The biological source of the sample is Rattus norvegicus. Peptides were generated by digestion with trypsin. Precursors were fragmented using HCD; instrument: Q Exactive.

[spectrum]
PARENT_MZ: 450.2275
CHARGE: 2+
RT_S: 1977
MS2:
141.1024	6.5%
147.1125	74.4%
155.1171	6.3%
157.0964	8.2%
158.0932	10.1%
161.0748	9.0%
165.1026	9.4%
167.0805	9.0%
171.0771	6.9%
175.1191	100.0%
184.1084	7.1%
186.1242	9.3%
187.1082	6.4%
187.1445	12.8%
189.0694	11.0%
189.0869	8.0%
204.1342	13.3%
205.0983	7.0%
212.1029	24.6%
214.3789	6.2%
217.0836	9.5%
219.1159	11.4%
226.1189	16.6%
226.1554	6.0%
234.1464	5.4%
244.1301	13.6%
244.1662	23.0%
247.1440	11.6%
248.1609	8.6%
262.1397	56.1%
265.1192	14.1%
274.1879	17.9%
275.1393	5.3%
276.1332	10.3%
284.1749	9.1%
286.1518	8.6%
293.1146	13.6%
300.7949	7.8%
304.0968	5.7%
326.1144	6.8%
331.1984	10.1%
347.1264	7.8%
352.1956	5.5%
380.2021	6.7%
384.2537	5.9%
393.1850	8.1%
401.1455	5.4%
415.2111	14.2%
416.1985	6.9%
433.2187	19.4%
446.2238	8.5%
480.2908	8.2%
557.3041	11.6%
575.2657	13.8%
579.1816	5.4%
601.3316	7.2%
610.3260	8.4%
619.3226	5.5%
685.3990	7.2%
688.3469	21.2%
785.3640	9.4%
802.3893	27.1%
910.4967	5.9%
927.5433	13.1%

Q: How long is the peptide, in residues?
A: Length: 8 residues.

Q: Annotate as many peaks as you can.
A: 147.11 is y1 +K, 244.17 is y2 +P, 331.20 is y3 +S, 446.22 is y4 +D, 575.27 is y5 +E, 688.35 is y6 +L, 802.39 is y7 +N, 212.10 is b2 +PN, 226.16 is y2-H2O, 785.36 is y7-NH3, 393.19 is y7-NH3 2+, 184.11 is a2

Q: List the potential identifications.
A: PNLEDSPK [very high]

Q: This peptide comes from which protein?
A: OCIA domain-containing protein 1 (Ociad1, Q5XIG4), residues 188 to 195.

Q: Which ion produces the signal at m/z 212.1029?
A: Ion: b2. m/z: 212.1029. Corresponds to the first 2 residues (PN), charge 1+.

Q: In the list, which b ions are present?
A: b2.

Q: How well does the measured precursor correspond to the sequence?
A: The calculated m/z is 450.2271, so the error is +0.9 ppm.